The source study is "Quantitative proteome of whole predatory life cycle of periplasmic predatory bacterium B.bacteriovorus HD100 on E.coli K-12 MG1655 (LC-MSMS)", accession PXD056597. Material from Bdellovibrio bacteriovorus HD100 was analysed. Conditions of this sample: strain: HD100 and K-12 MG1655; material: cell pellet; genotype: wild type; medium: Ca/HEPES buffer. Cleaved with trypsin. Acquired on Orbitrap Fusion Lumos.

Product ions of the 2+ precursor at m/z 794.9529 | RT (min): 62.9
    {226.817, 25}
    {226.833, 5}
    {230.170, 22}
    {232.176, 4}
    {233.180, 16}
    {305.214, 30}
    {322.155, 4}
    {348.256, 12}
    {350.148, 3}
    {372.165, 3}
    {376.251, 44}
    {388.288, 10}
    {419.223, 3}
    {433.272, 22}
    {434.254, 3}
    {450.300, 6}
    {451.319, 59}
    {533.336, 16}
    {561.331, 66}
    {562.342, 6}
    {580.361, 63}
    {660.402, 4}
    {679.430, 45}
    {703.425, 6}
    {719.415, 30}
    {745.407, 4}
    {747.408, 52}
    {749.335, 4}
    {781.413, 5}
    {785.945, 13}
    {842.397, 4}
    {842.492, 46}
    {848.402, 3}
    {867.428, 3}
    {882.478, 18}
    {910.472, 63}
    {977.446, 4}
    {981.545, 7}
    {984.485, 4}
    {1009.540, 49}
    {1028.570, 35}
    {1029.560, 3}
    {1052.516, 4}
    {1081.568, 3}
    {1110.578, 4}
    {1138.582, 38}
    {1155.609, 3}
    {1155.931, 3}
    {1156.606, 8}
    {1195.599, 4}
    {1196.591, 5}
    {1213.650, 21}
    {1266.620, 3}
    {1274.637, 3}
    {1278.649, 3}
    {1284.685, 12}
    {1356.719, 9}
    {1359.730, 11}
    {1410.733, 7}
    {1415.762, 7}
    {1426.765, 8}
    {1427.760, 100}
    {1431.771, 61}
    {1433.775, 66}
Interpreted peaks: whole tag (305.214) | WY-28 internal (322.155) | a1 (348.256) | WY internal (350.148) | GQW internal (372.165) | b1 (376.251) | b2 (433.272) | y1 (451.319) | a3 (533.336) | b3 (561.331) | y2 (580.361) | y3 (679.430) | a4 (719.415) | b4 (747.408) | p-18^2+ (785.945) | y4 (842.492) | a5 (882.478) | b5 (910.472) | a6 (981.545) | b6 (1009.540) | y5 (1028.570) | b7 (1138.582) | y7 (1213.650)
Leading candidate: (tmtpro)-AGQWYVEK(tmtpro) (confidence 0.99)
Mods: a TMTpro tag on the N-terminus and a TMTpro tag on K8
Formula: C62[13C]14H115N13[15N]4O19
Calculated mass: 1587.8906 Da
Mass error: +0.4 ppm
From protein: Adventurous gliding motility protein U (B9G79_14345, A0A1Z3NB59)
Taxon: Bdellovibrio bacteriovorus